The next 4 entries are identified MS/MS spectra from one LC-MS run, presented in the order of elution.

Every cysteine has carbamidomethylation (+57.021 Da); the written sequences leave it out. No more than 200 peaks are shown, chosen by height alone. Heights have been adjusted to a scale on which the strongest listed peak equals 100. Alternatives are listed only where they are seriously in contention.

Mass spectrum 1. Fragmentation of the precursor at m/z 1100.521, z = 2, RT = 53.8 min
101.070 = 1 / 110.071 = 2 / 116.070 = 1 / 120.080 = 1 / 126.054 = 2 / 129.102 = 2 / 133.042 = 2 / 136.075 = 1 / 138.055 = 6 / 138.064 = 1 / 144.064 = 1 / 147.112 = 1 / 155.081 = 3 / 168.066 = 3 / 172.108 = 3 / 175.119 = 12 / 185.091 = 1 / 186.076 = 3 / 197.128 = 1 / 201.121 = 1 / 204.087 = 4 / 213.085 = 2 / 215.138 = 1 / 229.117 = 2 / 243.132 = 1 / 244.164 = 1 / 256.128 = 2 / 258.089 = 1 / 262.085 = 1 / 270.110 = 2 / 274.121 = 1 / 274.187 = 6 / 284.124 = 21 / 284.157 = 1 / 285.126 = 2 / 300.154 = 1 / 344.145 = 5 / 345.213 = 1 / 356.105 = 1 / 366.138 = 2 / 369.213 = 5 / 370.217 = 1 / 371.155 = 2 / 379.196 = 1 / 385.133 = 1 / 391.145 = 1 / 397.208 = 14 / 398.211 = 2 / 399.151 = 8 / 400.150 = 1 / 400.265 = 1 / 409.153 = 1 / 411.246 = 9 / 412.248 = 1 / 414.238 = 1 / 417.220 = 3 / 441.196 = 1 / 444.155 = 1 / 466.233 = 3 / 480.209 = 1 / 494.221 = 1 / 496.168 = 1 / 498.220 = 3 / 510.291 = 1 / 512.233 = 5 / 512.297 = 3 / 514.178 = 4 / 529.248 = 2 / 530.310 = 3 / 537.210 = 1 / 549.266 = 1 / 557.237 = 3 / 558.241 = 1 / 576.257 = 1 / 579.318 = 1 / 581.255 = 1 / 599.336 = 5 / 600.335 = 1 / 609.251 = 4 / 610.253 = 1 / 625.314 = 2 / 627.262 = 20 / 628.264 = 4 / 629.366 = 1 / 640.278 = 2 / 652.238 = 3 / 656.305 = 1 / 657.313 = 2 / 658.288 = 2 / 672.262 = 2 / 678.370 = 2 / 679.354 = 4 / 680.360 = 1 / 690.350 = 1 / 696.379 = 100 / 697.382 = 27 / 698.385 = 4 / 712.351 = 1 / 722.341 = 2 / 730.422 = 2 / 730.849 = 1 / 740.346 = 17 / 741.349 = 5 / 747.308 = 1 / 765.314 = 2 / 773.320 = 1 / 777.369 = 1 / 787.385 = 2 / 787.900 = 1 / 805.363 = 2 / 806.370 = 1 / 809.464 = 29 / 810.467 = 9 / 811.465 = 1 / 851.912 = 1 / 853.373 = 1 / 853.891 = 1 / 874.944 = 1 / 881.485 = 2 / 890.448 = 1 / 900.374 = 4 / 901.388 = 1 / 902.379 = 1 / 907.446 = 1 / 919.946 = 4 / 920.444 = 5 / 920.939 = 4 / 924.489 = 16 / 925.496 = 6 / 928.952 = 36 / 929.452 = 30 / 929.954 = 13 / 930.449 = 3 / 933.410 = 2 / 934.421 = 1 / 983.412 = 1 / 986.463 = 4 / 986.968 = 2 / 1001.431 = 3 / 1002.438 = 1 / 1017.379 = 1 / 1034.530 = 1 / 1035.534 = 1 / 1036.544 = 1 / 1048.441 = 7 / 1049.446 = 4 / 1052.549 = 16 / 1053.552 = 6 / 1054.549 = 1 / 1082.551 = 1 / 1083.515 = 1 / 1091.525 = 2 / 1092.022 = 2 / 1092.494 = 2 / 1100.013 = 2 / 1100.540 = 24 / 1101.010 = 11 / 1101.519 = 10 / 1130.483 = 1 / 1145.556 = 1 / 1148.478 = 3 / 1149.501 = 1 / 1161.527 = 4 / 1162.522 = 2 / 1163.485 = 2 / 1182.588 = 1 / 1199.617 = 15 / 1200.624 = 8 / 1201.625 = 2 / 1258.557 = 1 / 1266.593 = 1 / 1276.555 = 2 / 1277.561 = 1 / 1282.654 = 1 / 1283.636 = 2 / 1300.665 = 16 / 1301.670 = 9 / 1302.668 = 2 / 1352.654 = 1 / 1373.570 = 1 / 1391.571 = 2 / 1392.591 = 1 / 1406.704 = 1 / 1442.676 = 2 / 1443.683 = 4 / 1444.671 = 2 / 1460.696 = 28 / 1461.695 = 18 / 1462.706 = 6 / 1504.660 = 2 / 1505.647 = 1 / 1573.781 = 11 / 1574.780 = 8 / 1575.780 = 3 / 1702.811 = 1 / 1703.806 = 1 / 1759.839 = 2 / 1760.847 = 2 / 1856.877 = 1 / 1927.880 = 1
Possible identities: {"LDDPGEICTFQDIPSTHVR": 0.99}
Modified residues: only the fixed ones
Share of listed intensity explained: 76%
Protein match: Mucin-6 (MUC6, Q6W4X9)
Organism: Homo sapiens
Ions assigned:
- y6, 696.379
- y16++, 928.952
- y16++ isotope, 929.452
- y7, 809.464
- y12, 1460.696
- y6 isotope, 697.382
- int PGE, 284.124
- b6, 627.262
- y12 isotope, 1461.695
- b7, 740.346
- y9, 1052.549
- y8, 924.489
- y11, 1300.665
- y10, 1199.617
- int PGEI, 397.208
- y16++ 2nd isotope, 929.954
- y1, 175.119
- y13, 1573.781
- y7 isotope, 810.467
- y11 isotope, 1301.670
- y3, 411.246
- y10 isotope, 1200.624
- int DPGE, 399.151
- y13 isotope, 1574.780
- y9 isotope, 1053.552
- y2, 274.187
- y12 2nd isotope, 1462.706
- y8 isotope, 925.496
- y16-NH3++, 920.444
- b3, 344.145
- b7 isotope, 741.349
- b6 isotope, 628.264
- y17++, 986.463
- y6 2nd isotope, 698.385
- y16-H2O++, 919.946
- y16-NH3++ isotope, 920.939
- y6-NH3, 679.354
- b6-H2O, 609.251
- b8, 900.374
- int PGEIC, 557.237
- y16++ 3rd isotope, 930.449
- y13 2nd isotope, 1575.780
- y4, 512.297
- int PG, 155.081
- b5, 498.220
- b9, 1001.431
- b7-H2O, 722.341
- b13, 1504.660
- y17++ isotope, 986.968
- int PGEI isotope, 398.211
- b11, 1276.555
- b12, 1391.571
- y11-NH3, 1283.636
- y6-H2O, 678.370
- int DPG, 270.110
- p-H2O++ isotope, 1092.022
- p-H2O++, 1091.525
- int PGE isotope, 285.126
- int DP, 213.085
- int PGEICT, 658.288
- y10 2nd isotope, 1201.625
- y15, 1759.839
- imm H, 110.071
- y11 2nd isotope, 1302.668
- b2, 229.117
- y12-H2O, 1442.676
- imm C(cam), 133.042
- y15 isotope, 1760.847
- y7 2nd isotope, 811.465
- y14, 1702.811
- int GEI, 300.154
- int PS, 185.091
- y9-H2O isotope, 1035.534
- imm Q, 101.070
- b11 isotope, 1277.561
- int CTFQ, 537.210
- b4, 441.196
- b9 isotope, 1002.438
- y14 isotope, 1703.806
- b6-H2O isotope, 610.253
- b5-H2O, 480.209
- imm F, 120.080
- a2, 201.121
- int EI-CO, 215.138
- y9-H2O, 1034.530
- y9 2nd isotope, 1054.549
- a7, 712.351
- b12-H2O, 1373.570
- y9-H2O 2nd isotope, 1036.544
- y3 isotope, 412.248
- int IC, 274.121
- int DPGE isotope, 400.150
- y6-NH3 isotope, 680.360
- int CTF-H2O, 391.145
- b9-H2O, 983.412
- y14++, 851.912
- int CT, 262.085
- int EI, 243.132
- int PGEIC isotope, 558.241
- y11-H2O, 1282.654
- b10-H2O, 1130.483
- int DDPG, 385.133
- int CTF, 409.153
- y12++, 730.849
- y10-NH3, 1182.588

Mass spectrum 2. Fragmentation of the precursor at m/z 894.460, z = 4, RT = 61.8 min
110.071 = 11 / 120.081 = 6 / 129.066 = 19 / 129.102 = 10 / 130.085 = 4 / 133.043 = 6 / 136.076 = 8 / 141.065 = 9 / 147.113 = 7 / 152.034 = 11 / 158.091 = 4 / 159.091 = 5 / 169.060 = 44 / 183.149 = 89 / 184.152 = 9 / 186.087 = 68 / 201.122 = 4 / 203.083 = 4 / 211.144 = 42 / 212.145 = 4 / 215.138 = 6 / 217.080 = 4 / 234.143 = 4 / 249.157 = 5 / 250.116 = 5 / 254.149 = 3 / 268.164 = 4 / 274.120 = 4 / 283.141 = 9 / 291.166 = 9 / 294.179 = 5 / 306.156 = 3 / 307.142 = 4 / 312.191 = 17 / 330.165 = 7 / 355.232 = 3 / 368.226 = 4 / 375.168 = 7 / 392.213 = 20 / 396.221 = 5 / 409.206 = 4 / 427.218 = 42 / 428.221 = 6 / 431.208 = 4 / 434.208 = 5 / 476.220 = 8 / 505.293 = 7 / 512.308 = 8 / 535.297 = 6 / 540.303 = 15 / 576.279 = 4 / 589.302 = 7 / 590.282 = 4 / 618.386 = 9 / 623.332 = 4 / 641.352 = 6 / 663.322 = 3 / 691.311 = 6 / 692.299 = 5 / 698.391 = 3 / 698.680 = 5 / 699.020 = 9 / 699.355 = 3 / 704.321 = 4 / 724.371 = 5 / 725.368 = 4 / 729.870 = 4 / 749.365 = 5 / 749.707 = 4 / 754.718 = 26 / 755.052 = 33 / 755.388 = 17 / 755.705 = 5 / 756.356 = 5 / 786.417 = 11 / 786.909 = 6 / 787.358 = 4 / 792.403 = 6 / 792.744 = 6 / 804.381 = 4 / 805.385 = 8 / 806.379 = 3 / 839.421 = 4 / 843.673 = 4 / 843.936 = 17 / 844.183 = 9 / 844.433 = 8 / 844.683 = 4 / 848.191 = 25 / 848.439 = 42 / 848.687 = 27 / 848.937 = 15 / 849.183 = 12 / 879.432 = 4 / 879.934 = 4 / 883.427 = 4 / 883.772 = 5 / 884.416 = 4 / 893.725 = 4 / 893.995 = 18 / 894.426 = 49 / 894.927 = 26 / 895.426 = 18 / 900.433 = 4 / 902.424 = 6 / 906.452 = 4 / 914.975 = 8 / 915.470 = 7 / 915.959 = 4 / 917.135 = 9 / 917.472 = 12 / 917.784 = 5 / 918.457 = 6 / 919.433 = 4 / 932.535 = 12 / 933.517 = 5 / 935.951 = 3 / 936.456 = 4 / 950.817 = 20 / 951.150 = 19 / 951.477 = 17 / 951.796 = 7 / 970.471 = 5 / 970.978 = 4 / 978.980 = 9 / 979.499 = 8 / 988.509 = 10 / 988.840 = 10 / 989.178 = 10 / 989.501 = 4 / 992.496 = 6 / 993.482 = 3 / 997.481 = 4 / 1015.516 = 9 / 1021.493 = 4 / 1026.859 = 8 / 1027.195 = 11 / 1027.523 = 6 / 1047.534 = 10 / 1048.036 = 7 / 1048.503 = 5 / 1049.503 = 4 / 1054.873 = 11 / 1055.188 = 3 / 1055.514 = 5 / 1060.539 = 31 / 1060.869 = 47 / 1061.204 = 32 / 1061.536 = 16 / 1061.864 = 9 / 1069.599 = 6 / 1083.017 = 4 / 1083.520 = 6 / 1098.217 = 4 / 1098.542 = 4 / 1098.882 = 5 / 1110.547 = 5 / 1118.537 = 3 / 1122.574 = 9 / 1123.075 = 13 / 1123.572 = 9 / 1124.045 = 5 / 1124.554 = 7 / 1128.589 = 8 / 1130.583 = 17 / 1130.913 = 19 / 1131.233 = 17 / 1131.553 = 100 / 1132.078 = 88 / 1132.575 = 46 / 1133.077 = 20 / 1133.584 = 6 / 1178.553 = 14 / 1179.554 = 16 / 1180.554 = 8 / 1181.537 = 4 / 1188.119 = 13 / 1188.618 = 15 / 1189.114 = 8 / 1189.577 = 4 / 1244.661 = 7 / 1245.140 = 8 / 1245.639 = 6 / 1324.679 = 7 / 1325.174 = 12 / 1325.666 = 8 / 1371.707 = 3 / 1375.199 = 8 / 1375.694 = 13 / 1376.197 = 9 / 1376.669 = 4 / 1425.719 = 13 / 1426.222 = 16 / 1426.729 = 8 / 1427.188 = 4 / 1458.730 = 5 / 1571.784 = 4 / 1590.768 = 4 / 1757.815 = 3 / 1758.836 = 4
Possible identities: {"GQPITDITTCLIPAHQAADLSSNTHSQVLLTGSK": 0.99}
Modified residues: only the fixed ones
Share of listed intensity explained: 52%
Protein match: IQ domain-containing protein N (IQCN, Q9H0B3)
Organism: Homo sapiens
Ions assigned:
- b2, 186.087
- y30+++ isotope, 1060.869
- b2-NH3, 169.060
- int PITD, 427.218
- y32++++ isotope, 848.439
- y22+++ isotope, 755.052
- y30+++ 2nd isotope, 1061.204
- y30+++, 1060.539
- y32++++ 2nd isotope, 848.687
- y22+++, 754.718
- y32++++, 848.191
- y27+++, 950.817
- y4, 392.213
- y32+++ isotope, 1130.913
- y27+++ isotope, 951.150
- y16++, 843.936
- y22+++ 2nd isotope, 755.388
- y32+++, 1130.583
- int PIT, 312.191
- y27+++ 2nd isotope, 951.477
- y30+++ 3rd isotope, 1061.536
- y27++ isotope, 1426.222
- y32++++ 3rd isotope, 848.937
- int PITDI, 540.303
- y23++ isotope, 1188.618
- y22-H2O++ isotope, 1123.075
- y27++, 1425.719
- y23++, 1188.119
- y26++ isotope, 1375.694
- y26+++ isotope, 917.472
- y9, 932.535
- y25++ isotope, 1325.174
- y15++, 786.417
- y29+++ isotope, 1027.195
- imm H, 110.071
- y28+++, 988.509
- y28+++ isotope, 988.840
- y1-H2O, 129.102
- y28+++ 2nd isotope, 989.178
- y20++, 1047.534
- y3, 291.166
- b3, 283.141
- y22-H2O++ 2nd isotope, 1123.572
- y20+++ isotope, 699.020
- y22-H2O++, 1122.574
- y26++ 2nd isotope, 1376.197
- y6, 618.386
- y26+++, 917.135
- int ITTC, 476.220
- y23++ 2nd isotope, 1189.114
- y16++ isotope, 844.433
- y29+++, 1026.859
- y26++, 1375.199
- y25++ 2nd isotope, 1325.666
- y27++ 2nd isotope, 1426.729
- y18++, 914.975
- y5, 505.293
- y24++, 1244.661
- y25++, 1324.679
- y18++ isotope, 915.470
- int ITD, 330.165
- y1, 147.113
- y20++ isotope, 1048.036
- int TCL, 375.168
- int PITD isotope, 428.221
- imm C(cam), 133.043
- y23+++ isotope, 792.744
- y29+++ 2nd isotope, 1027.523
- y10, 1069.599
- int PITDIT, 641.352
- y23+++, 792.403
- y10++, 535.297
- y31+++ 2nd isotope, 1098.882
- y14, 1458.730
- int PIT-H2O, 294.179
- b4, 396.221
- y20+++, 698.680
- y1-NH3, 130.085
- y14++, 729.870
- y31+++ isotope, 1098.542
- a2, 158.091
- a4, 368.226
- y31+++, 1098.217
- y18-NH3++, 906.452
- y2, 234.143
- b19-H2O++, 993.482
- y13, 1371.707
- y20+++ 2nd isotope, 699.355
- int PAH, 306.156

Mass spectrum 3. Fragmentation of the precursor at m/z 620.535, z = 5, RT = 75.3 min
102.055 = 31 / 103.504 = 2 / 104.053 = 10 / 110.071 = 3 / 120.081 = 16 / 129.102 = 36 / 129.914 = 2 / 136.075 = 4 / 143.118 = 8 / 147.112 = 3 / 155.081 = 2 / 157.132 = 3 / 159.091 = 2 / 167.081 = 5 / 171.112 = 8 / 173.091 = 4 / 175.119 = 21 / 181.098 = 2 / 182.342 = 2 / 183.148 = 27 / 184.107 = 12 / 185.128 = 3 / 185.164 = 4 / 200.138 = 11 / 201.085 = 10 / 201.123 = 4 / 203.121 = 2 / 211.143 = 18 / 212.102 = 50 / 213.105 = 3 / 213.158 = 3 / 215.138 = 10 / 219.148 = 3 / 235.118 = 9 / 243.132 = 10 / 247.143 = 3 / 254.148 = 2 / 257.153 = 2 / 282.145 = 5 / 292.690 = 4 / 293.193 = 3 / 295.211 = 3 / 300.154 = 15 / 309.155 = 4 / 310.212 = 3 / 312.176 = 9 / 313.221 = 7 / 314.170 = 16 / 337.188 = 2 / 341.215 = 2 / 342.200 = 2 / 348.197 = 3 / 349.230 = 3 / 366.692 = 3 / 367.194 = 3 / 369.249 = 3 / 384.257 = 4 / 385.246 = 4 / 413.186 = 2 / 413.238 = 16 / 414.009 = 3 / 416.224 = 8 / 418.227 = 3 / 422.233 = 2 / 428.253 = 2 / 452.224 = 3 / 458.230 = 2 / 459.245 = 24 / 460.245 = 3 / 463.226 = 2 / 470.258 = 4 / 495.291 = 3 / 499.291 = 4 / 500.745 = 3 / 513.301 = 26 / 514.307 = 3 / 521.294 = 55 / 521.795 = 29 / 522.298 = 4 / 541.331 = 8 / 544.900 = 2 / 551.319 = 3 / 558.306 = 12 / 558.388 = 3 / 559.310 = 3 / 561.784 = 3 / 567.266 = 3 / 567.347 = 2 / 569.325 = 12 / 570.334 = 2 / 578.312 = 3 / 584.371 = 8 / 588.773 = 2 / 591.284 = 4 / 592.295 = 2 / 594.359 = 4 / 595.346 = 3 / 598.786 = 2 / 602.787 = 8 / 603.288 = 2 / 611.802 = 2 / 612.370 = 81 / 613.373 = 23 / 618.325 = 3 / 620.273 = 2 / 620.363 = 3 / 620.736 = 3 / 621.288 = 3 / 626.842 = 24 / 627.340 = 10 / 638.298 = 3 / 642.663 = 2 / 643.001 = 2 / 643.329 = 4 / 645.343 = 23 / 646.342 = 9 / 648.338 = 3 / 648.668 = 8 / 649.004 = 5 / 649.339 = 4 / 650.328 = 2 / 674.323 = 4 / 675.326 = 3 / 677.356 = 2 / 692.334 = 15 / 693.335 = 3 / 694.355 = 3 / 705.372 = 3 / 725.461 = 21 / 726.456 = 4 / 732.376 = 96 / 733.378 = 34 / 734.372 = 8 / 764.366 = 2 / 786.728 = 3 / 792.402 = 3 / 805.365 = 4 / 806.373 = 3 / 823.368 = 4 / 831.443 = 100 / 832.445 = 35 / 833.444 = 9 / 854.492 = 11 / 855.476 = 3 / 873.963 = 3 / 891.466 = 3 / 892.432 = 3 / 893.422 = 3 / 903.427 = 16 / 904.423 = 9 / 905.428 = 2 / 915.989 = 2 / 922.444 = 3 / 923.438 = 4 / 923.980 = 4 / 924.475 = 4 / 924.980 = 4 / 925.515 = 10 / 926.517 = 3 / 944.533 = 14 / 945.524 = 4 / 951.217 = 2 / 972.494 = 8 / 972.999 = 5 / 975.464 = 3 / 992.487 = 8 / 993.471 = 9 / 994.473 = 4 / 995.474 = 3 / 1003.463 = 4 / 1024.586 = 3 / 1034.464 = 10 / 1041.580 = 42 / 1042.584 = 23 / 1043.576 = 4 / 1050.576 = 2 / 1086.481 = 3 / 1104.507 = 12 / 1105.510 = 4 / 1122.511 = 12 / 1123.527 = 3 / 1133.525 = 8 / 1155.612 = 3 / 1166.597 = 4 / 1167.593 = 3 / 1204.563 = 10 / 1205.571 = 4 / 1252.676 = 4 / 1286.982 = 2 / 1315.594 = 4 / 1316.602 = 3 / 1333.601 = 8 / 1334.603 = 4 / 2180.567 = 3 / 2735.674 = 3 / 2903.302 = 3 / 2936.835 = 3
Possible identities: {"AKLAEVLEAVMPHLDQTPNPLVSSVFHR": 0.99}
Modified residues: none
Share of listed intensity explained: 74%
Protein match: Ubiquitin conjugation factor E4 A (UBE4A, Q14139)
Organism: Homo sapiens
Ions assigned:
- y7, 831.443
- y6, 732.376
- b6, 612.370
- y9++, 521.294
- int PN, 212.102
- y9, 1041.580
- y7 isotope, 832.445
- y6 isotope, 733.378
- imm E, 102.055
- y9++ isotope, 521.795
- int PL-CO, 183.148
- b5, 513.301
- y3, 459.245
- b12++, 626.842
- y5, 645.343
- y9 isotope, 1042.584
- b6 isotope, 613.373
- y1, 175.119
- b7, 725.461
- int PL, 211.143
- y5-H2O++, 314.170
- int LAEV, 413.238
- imm F, 120.081
- int AEV, 300.154
- int PHLDQT, 692.334
- y8, 944.533
- b11-H2O++, 569.325
- y4, 558.306
- int PN-CO, 184.107
- b2, 200.138
- b8, 854.492
- b12++ isotope, 627.340
- int AE, 201.085
- int LE, 243.132
- b9, 925.515
- imm M, 104.053
- int LE-CO, 215.138
- y7 2nd isotope, 833.444
- int PH, 235.118
- y2, 312.176
- y5 isotope, 646.342
- int AV, 171.112
- a6, 584.371
- int AV-CO, 143.118
- y7++, 416.224
- b18+++, 648.668
- y17++, 972.494
- b3, 313.221
- b18+++ isotope, 649.004
- int AEV-H2O, 282.145
- y17++ isotope, 972.999
- b17++ 2nd isotope, 924.980
- b17++, 923.980
- int PHLDQ, 591.284
- b17++ isotope, 924.475
- b18+++ 2nd isotope, 649.339
- int PNP, 309.155
- b6-H2O, 594.359
- int VL-CO, 185.164
- b4, 384.257
- y9++ 2nd isotope, 522.298
- int AE-CO, 173.091
- b12, 1252.676
- y11+++, 418.227
- imm H, 110.071
- int VL, 213.158
- b5-H2O, 495.291
- b10, 1024.586
- b5 isotope, 514.307
- b9 isotope, 926.517
- int PHLDQT isotope, 693.335
- y4 isotope, 559.310
- int LA, 185.128
- y11-NH3++, 618.325
- b6-NH3, 595.346
- int VF-CO, 219.148
- y10, 1155.612
- int LA-CO, 157.132
- b3-H2O, 295.211
- int VF, 247.143
- y3 isotope, 460.245
- int PN isotope, 213.105
- int PLV, 310.212
- b11++, 578.312
- y6++, 366.692
- int PHLD, 463.226
- int EVL, 342.200
- y12++, 677.356
- b5++, 257.153

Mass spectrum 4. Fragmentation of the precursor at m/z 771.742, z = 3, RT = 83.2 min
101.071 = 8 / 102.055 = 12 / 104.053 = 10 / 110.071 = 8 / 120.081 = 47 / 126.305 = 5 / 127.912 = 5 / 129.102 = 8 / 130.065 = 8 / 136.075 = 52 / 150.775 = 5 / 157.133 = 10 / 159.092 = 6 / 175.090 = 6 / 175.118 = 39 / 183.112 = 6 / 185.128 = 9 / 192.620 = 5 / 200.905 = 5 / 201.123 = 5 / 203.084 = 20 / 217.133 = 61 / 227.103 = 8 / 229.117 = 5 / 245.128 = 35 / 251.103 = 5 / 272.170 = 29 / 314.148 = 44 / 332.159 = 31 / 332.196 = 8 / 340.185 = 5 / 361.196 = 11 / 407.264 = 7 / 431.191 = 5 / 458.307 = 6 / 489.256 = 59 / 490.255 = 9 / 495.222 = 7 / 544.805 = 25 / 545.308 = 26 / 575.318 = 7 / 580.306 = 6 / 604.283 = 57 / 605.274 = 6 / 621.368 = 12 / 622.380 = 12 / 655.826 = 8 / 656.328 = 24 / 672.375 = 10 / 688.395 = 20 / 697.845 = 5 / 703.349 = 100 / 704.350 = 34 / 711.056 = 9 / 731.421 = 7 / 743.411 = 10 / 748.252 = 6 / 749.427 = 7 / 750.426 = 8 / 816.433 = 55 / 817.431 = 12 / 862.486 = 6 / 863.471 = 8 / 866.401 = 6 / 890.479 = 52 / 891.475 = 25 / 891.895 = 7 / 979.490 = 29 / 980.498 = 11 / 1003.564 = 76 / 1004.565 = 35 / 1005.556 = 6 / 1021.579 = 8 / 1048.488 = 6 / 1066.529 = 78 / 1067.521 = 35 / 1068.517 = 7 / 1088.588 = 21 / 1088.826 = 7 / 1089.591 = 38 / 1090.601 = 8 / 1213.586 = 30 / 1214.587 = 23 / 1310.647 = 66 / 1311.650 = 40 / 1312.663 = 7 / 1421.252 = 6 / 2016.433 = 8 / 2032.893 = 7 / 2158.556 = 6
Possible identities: {"MALDKIAFIPFSYLVDQWR": 0.99}
Modified residues: none
Share of listed intensity explained: 69%
Protein match: Angiotensin-converting enzyme (ACE, P12821)
Organism: Homo sapiens
Ions assigned:
- y5, 703.349
- y8, 1066.529
- b9, 1003.564
- y10, 1310.647
- y3, 489.256
- y4, 604.283
- y6, 816.433
- imm Y, 136.075
- b8, 890.479
- imm F, 120.081
- int PFS-H2O, 314.148
- y10 isotope, 1311.650
- y1, 175.118
- b9 isotope, 1004.565
- y3++, 245.128
- y5 isotope, 704.350
- int PFS, 332.159
- y9, 1213.586
- y7, 979.490
- b8 isotope, 891.475
- y9 isotope, 1214.587
- b2, 203.084
- y6 isotope, 817.431
- y7 isotope, 980.498
- y2, 361.196
- int AL-CO, 157.133
- b7, 743.411
- b6, 672.375
- imm M, 104.053
- int AL, 185.128
- y3 isotope, 490.255
- y10++, 655.826
- int IAF, 332.196
- imm Q, 101.071
- y10 2nd isotope, 1312.663
- int PFSY, 495.222
- a8, 862.486
- a2, 175.090
- imm W, 159.092
- int SY, 251.103
- b4, 431.191
- int LD-CO, 201.123
- int LD, 229.117

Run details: The specimen is from Homo sapiens. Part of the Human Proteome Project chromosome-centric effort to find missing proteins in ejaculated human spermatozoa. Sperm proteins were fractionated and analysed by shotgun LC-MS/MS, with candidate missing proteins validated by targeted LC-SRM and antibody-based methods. Recorded for this sample: material: ejaculated spermatozoa. Peptides were produced with trypsin as the protease. Fragmentation mode: HCD.